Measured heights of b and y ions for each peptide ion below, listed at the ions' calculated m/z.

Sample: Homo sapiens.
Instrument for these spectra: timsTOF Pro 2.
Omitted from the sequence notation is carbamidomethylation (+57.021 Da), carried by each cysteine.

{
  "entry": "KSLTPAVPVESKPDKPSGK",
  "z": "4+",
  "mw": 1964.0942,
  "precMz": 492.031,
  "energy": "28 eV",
  "msms": [[291.17,25,"y3+"],[329.22,17,"b3+"],[364.70,9,"y7++"],[388.22,26,"y4+"],[428.75,30,"y8++"],[430.27,30,"b4+"],[472.26,42,"y9++"],[516.31,31,"y5+"],[527.32,34,"b5+"],[536.79,50,"y10++"],[555.31,27,"b11++"],[586.32,53,"y11++"],[598.36,100,"b6+"],[631.34,26,"y6+"],[634.85,75,"y12++"],[684.38,30,"y13++"],[697.42,38,"b7+"],[728.39,67,"y7+"],[856.49,38,"y8+"],[881.49,28,"b17++"],[943.52,39,"y9+"],[1072.56,19,"y10+"],[1171.63,11,"y11+"],[1268.68,11,"y12+"]]
}

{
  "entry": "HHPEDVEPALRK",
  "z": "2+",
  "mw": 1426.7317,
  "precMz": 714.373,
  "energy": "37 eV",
  "msms": [[275.13,89,"b2+"],[501.22,22,"b4+"],[584.39,43,"y5+"],[616.25,35,"b5+"],[713.43,37,"y6+"],[715.32,100,"b6+"],[812.50,21,"y7+"],[844.36,33,"b7+"],[1056.57,41,"y9+"],[1153.62,43,"y10+"]]
}

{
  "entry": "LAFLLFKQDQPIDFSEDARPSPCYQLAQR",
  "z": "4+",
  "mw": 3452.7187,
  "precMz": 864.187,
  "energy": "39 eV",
  "msms": [[332.20,96,"b3+"],[445.28,79,"b4+"],[487.30,38,"y4+"],[558.36,17,"b5+"],[602.84,43,"b10++"],[707.91,69,"b12++"],[723.87,100,"y12++"],[833.53,54,"b7+"],[845.90,30,"y14++"],[882.47,53,"b15++"],[889.42,52,"y15++"],[961.59,46,"b8+"],[962.95,85,"y16++"],[1004.51,37,"b17++"],[1020.47,40,"y17++"],[1035.50,41,"y8+"],[1077.01,51,"y18++"],[1125.53,65,"y19++"],[1204.67,31,"b10+"],[1210.12,57,"b21++"],[1484.22,46,"b25++"]]
}

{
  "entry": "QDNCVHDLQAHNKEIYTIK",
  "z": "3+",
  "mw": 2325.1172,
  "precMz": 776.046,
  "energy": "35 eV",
  "msms": [[358.14,35,"b3+"],[361.24,41,"y3+"],[617.23,66,"b5+"],[659.78,83,"b11++"],[729.41,83,"y12++"],[754.29,39,"b6+"],[766.43,50,"y6+"],[786.92,79,"y13++"],[845.37,21,"b14++"],[855.45,53,"y14++"],[869.32,20,"b7+"],[894.53,41,"y7+"],[1008.57,50,"y8+"],[1033.97,100,"b17++"],[1042.02,73,"y17++"],[1090.51,57,"b18++"],[1110.46,55,"b9+"],[1145.63,35,"y9+"],[1181.50,23,"b10+"],[1216.67,64,"y10+"]]
}

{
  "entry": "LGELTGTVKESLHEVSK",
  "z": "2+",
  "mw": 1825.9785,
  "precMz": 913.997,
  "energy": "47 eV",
  "msms": [[333.21,79,"y3+"],[413.24,62,"b4+"],[462.26,46,"y4+"],[599.31,100,"y5+"],[799.43,79,"y7+"],[1028.56,33,"b10+"],[1056.57,44,"y9+"],[1155.64,60,"y10+"]]
}

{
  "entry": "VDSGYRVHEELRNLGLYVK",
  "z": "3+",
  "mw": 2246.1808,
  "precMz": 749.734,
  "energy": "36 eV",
  "msms": [[538.33,100,"y9++"],[579.35,49,"y5+"],[602.86,92,"y10++"],[692.43,85,"y6+"],[863.44,58,"b15++"],[914.45,48,"b8+"],[919.98,87,"b16++"],[1001.51,99,"b17++"],[1051.04,66,"b18++"]]
}

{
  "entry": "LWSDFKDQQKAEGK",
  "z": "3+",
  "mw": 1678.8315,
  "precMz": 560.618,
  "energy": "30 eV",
  "msms": [[404.21,57,"y4+"],[638.82,86,"b10++"],[690.84,100,"y12++"],[767.37,61,"b13++"],[783.88,92,"y13++"],[903.45,13,"y8+"]]
}

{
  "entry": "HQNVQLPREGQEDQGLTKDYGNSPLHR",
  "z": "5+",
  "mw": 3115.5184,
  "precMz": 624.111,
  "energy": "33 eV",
  "msms": [[261.66,53,"y4++"],[266.12,21,"b2+"],[304.15,45,"b5++"],[305.18,63,"y5++"],[312.18,34,"y2+"],[380.17,45,"b3+"],[425.26,21,"y3+"],[472.24,31,"y8++"],[479.24,45,"b4+"],[522.31,100,"y4+"],[529.75,51,"y9++"],[580.30,33,"b10++"],[593.80,26,"y10++"],[607.29,18,"b5+"],[609.35,25,"y5+"],[644.33,38,"y11++"],[644.33,26,"b11++"],[708.85,34,"b12++"],[720.38,27,"b6+"],[723.39,38,"y6+"],[729.38,48,"y13++"],[766.37,26,"b13++"],[780.41,46,"y7+"],[793.41,39,"y14++"],[850.92,41,"y15++"],[858.91,40,"b15++"],[915.45,25,"b16++"],[943.47,11,"y8+"],[1007.98,52,"y18++"],[1058.50,24,"y9+"],[1087.53,42,"b19++"],[1400.73,6,"y12+"]]
}

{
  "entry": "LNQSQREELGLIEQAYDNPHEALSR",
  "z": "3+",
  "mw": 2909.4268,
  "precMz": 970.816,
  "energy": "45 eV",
  "msms": [[446.27,63,"y4+"],[462.24,64,"y8++"],[575.31,29,"y5+"],[578.29,47,"b10++"],[601.28,39,"y10++"],[634.83,100,"b11++"],[636.80,28,"y11++"],[691.38,46,"b12++"],[700.83,67,"y12++"],[712.37,34,"y6+"],[727.38,13,"b6+"],[755.90,69,"b13++"],[809.43,38,"y7+"],[923.47,18,"y8+"],[963.49,34,"y17++"],[985.47,15,"b8+"],[994.49,77,"b17++"],[1028.01,61,"y18++"],[1038.50,17,"y9+"],[1155.58,49,"b10+"],[1201.56,43,"y10+"],[1268.66,21,"b11+"],[1272.60,29,"y11+"],[1325.15,25,"b23++"],[1381.74,11,"b12+"],[1400.66,41,"y12+"],[1529.70,27,"y13+"],[1638.84,15,"b14+"]]
}

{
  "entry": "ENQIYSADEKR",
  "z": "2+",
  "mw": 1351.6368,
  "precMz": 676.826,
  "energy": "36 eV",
  "msms": [[303.21,57,"y2+"],[372.15,54,"b3+"],[432.26,56,"y3+"],[485.24,33,"b4+"],[547.28,100,"y4+"],[618.32,61,"y5+"],[648.30,64,"b5+"],[705.35,41,"y6+"],[735.33,40,"b6+"],[806.37,55,"b7+"],[868.42,98,"y7+"],[981.50,43,"y8+"],[1109.56,44,"y9+"]]
}

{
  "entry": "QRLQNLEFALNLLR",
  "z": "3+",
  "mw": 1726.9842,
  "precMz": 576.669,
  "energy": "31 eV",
  "msms": [[320.68,98,"b5++"],[401.29,25,"y3+"],[441.74,66,"b7++"],[515.33,75,"y4+"],[526.31,56,"b4+"],[550.80,65,"b9++"],[628.41,100,"y5+"],[640.35,30,"b5+"],[699.45,65,"y6+"],[753.44,20,"b6+"],[846.52,58,"y7+"],[882.48,62,"b7+"],[975.56,60,"y8+"],[1029.55,70,"b8+"],[1100.58,41,"b9+"]]
}